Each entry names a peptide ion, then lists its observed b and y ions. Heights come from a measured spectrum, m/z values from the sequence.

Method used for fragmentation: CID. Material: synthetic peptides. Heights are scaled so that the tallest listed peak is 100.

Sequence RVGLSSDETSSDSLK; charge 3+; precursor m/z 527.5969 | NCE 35
256.177	2	b2
257.161	4	b5++
260.197	2	y2
313.198	2	b3
318.664	2	y6++
347.229	11	y3
358.190	9	b7++
369.187	24	y7++
422.712	53	b8++
426.282	22	b4
433.709	7	y8++
462.256	16	y4
473.235	100	b9++
491.222	13	y9++
513.314	22	b5
549.288	33	y5
560.267	7	b11++
578.254	4	y11++
600.346	24	b6
617.781	4	b12++
634.796	2	y12++
636.320	64	y6
661.297	7	b13++
712.841	2	y14++
715.373	22	b7
717.839	13	b14++
737.368	38	y7
844.416	16	b8
866.410	7	y8

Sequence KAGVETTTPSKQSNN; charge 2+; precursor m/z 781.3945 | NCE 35
462.194	19	y4
485.272	30	b5
550.801	26	b11++
590.289	11	y5
614.830	30	b12++
653.318	11	y12++
658.346	15	b13++
681.828	19	y13++
687.367	63	b7
715.368	67	b14++
717.347	30	y14++
774.374	85	y7
788.415	74	b8
875.422	70	y8
972.500	11	b10
1077.517	59	y10
1100.595	100	b11
1206.560	37	y11
1228.653	30	b12
1315.685	15	b13
1362.650	11	y13
1433.687	30	y14

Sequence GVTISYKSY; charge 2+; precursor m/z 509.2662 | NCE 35
157.097	4	b2
182.081	16	y1
258.145	19	b3
269.113	23	y2
371.229	16	b4
380.697	1	y6++
397.208	9	y3
418.729	8	b8++
431.221	47	y7++
458.261	17	b5
480.755	3	y8++
560.271	39	y4
621.324	10	b6
647.304	100	y5
749.419	19	b7
760.388	26	y6
836.451	25	b8
861.435	31	y7

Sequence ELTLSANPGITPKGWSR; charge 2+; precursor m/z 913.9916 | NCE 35
344.182	2	b3
448.230	3	y3
505.252	10	y4
544.298	3	b5
606.828	6	y11++
615.335	3	b6
633.347	1	y5
642.346	4	y12++
685.862	10	y13++
729.378	6	b7
730.399	44	y6
742.404	10	y14++
783.420	2	b15++
792.928	16	y15++
826.430	3	b8
831.447	49	y7
849.470	10	y16++
883.452	19	b9
944.531	7	y8
996.536	5	b10
1001.553	10	y9
1097.584	7	b11
1098.605	100	y10
1194.636	2	b12
1212.648	32	y11
1283.686	13	y12
1370.718	16	y13
1379.753	2	b14
1483.802	2	y14
1565.832	4	b15
1584.849	1	y15
1652.864	4	b16

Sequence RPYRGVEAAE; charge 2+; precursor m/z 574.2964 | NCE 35
219.098	11	y2
254.161	17	b2
290.135	6	y3
315.677	5	b5++
365.211	8	b6++
366.188	3	y7++
417.224	11	b3
419.177	4	y4
429.733	73	b7++
447.719	7	y8++
465.251	39	b8++
496.246	7	y9++
500.770	100	b9++
518.246	7	y5
729.415	2	b6
731.368	10	y7
858.458	2	b7
894.432	24	y8
929.495	2	b8
991.484	49	y9

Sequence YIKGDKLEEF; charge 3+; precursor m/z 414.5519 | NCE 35
166.086	26	y1
277.155	16	b2
289.153	1	b5++
295.129	1	y2
353.200	2	b6++
390.692	1	y6++
405.250	6	b3
474.263	12	b8++
483.251	17	y8++
538.785	100	b9++
539.793	26	y9++
577.298	2	b5

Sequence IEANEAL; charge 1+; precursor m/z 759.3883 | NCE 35
243.134	4	b2
314.171	4	b3
332.182	2	y3
428.214	16	b4
446.225	7	y4
517.262	24	y5
557.257	50	b5
628.294	100	b6
646.304	7	y6

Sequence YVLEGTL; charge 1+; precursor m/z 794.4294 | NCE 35
263.139	10	b2
290.171	2	y3
376.223	6	b3
419.214	20	y4
505.266	41	b4
532.298	86	y5
562.287	20	b5
631.366	2	y6
663.335	100	b6

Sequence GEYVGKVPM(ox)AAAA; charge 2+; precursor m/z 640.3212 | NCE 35
350.135	7	b3
449.203	13	b4
450.202	4	y5
465.758	2	y10++
506.225	7	b5
524.760	3	b10++
547.254	47	y6
560.279	45	b11++
595.797	100	b12++
611.810	1	y12++
733.388	33	b7
774.418	4	y8
830.441	1	b8
831.439	28	y9
930.508	9	y10
977.476	2	b9
1048.513	2	b10
1119.550	6	b11

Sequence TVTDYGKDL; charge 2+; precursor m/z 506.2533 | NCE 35
201.123	24	b2
216.626	1	y4++
247.129	5	y2
302.171	5	b3
355.671	2	y6++
375.224	10	y3
383.193	4	b7++
406.195	12	y7++
417.198	9	b4
432.245	33	y4
440.706	51	b8++
455.729	7	y8++
580.261	8	b5
595.309	12	y5
637.283	10	b6
710.336	11	y6
765.378	10	b7
811.383	100	y7
880.405	12	b8

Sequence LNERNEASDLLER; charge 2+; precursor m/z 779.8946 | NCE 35
304.162	3	y2
357.177	1	b3
417.246	4	y3
513.278	10	b4
515.233	4	b9++
530.330	79	y4
571.775	2	b10++
601.810	32	y10++
627.321	6	b5
628.318	4	b11++
645.357	6	y5
666.331	5	y11++
692.839	6	b12++
723.353	7	y12++
732.389	9	y6
756.363	20	b6
803.426	25	y7
827.401	3	b7
914.433	6	b8
932.468	12	y8
1029.460	100	b9
1046.511	16	y9
1142.544	10	b10
1255.628	7	b11
1384.670	19	b12

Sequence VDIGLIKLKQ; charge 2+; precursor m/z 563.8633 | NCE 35
215.103	3	b2
275.171	4	y2
315.221	5	y5++
328.187	5	b3
370.239	3	b7++
371.763	3	y6++
385.208	6	b4
388.255	6	y3
400.274	11	y7++
426.781	2	b8++
456.816	100	y8++
490.829	7	b9++
498.292	15	b5
514.329	25	y9++
516.350	20	y4
611.376	8	b6
629.434	27	y5
739.471	5	b7
742.519	9	y6
799.540	31	y7
852.555	13	b8
912.624	7	y8
980.650	26	b9
1027.651	1	y9

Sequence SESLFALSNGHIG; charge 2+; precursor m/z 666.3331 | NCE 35
217.082	7	b2
304.114	7	b3
326.182	7	y3
383.204	19	y4
384.704	3	y8++
417.198	10	b4
458.238	2	y9++
497.247	38	y5
514.780	4	y10++
558.296	15	y11++
564.266	18	b5
572.275	22	b11++
584.279	100	y6
628.817	35	b12++
635.304	40	b6
697.363	53	y7
748.388	31	b7
768.400	69	y8
835.420	18	b8
915.468	57	y9
949.463	7	b9
1006.484	2	b10
1028.552	10	y10
1115.584	19	y11
1143.543	10	b11